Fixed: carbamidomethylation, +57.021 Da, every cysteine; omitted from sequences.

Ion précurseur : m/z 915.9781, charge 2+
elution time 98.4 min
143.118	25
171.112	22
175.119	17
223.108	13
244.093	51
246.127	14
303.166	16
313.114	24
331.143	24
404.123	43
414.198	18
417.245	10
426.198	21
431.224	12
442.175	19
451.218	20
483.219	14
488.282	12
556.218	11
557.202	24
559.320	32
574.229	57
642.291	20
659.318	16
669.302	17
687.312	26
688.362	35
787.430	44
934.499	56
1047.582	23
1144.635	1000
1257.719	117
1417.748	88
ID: GIDQCIPLFVEAALER
Match probability: 99%
Calculated monoisotopic mass: 1829.9346 Da; Precursor error: +3.9 ppm; Matched intensity: 90%; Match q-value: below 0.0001; Protein: Importin-7 (IPO7, O95373); Residues: 753-768; Species: Homo sapiens
Annotated peaks:
143.118	25 (a2)
171.112	22 (b2)
175.119	17 (y1)
223.108	13 (?)
244.093	51 (int(DQ))
246.127	14 (?)
303.166	16 (?)
313.114	24 (?)
331.143	24 (?)
404.123	43 (int(DQC))
414.198	18 (b4)
417.245	10 (y3)
426.198	21 (?)
431.224	12 (?)
442.175	19 (?)
451.218	20 (?)
483.219	14 (?)
488.282	12 (y4)
556.218	11 (b5-H2O)
557.202	24 (b5-NH3)
559.320	32 (y5)
574.229	57 (b5)
642.291	20 (?)
659.318	16 (a6)
669.302	17 (b6-H2O)
687.312	26 (b6)
688.362	35 (y6)
787.430	44 (y7)
934.499	56 (y8)
1047.582	23 (y9)
1144.635	1000 (y10)
1257.719	117 (y11)
1417.748	88 (y12)

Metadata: Species: Homo sapiens. Conditions of this sample: strain: U2OS; material: cells; genotype: overexpression of TMEM55B-GFP; extract: GFP immunoprecipitation, gel bands. Protein cleavage by trypsin. Fragment spectra were generated by HCD and measured on Orbitrap Fusion Lumos.